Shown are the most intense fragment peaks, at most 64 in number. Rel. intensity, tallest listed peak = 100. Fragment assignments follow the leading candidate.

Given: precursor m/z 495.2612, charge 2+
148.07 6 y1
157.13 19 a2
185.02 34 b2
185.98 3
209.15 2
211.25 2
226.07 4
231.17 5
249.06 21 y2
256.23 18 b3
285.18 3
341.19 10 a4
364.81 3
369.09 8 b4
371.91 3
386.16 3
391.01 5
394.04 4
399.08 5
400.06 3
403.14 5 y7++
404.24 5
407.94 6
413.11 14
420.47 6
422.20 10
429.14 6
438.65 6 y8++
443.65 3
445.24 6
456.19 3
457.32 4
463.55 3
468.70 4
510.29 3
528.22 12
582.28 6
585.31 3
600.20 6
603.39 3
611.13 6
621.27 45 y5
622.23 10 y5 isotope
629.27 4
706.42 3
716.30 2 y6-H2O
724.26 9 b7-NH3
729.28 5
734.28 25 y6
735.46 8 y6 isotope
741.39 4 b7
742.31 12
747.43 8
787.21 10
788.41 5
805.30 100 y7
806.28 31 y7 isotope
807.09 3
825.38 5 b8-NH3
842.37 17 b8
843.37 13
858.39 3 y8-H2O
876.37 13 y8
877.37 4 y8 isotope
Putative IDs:
#1 LAAIKEDTE (confident)
Modified residues: none
Molecular formula: C42H72N10O17
Taxon: Schizosaccharomyces pombe
Precursor neutral mass: 988.508 Da
Residues the ladder does not order: K5-D7

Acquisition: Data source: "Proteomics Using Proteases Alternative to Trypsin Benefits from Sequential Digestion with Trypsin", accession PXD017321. The origin of the sample is Schizosaccharomyces pombe OY26. Sample details: strain: oy26; material: whole cell lysate; extract: in-gel digest with GluC. The protease used was Glu-C. Fragment spectra were generated by CID and measured on LTQ Orbitrap Elite. Fragment tolerance: 0.5 m/z.